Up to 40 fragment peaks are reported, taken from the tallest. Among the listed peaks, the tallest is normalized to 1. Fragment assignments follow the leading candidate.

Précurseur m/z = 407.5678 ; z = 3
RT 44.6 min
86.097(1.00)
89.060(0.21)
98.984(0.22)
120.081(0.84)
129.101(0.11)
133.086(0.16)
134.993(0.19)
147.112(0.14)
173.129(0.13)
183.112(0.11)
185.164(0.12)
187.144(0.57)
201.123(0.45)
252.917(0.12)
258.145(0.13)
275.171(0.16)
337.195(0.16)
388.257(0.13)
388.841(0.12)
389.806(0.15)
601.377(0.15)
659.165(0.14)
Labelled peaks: 86.097 immonium L/I, 120.081 immonium F, 129.101 y1-18, 147.112 y1, 173.129 a2, 183.112 b2-18, 201.123 b2, 258.145 y2-17, 275.171 y2, 337.195 y6^2, 388.257 y3
Proposed peptide: VTLSFPSTLQK - 99%
Chemical formula: C56H93N13O17; Calculated mass: 1219.6812 Da; Error: +0.3 ppm; Explained intensity: 61%; Bond coverage: 5 of 10; Order not shown by the fragments: V1-T2, L3-F5, P6-T8

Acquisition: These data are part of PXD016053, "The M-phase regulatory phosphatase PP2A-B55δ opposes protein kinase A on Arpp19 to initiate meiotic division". The material is from Xenopus laevis. For digestion, trypsin was used. Note that the instrument was Q Exactive Plus.